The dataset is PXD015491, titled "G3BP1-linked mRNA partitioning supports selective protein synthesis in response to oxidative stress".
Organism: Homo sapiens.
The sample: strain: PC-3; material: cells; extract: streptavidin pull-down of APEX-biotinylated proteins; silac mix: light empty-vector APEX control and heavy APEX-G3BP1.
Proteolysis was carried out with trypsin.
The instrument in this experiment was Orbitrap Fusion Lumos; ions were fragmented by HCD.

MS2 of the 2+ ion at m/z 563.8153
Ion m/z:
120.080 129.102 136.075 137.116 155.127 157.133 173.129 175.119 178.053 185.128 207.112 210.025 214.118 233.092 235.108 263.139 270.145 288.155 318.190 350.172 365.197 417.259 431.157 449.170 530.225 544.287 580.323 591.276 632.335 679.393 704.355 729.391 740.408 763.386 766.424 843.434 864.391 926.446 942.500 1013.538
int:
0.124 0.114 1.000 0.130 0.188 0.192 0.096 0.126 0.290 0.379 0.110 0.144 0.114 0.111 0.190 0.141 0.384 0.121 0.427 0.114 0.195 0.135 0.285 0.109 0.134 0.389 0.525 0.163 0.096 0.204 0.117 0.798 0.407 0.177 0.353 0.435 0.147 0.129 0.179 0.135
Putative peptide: IAVNPASLGER 99%
Modifications: none
Theoretical neutral mass: 1125.6142 Da
Mass error: +1.6 ppm
Share of listed intensity explained: 26%
Bonds covered: 6 of 10
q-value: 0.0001
What each peak is: 157.133 [a2], 175.119 [y1], 185.128 [b2], 365.197 [y7^2], 632.335 [y6], 729.391 [y7], 843.434 [y8], 942.500 [y9], 1013.538 [y10]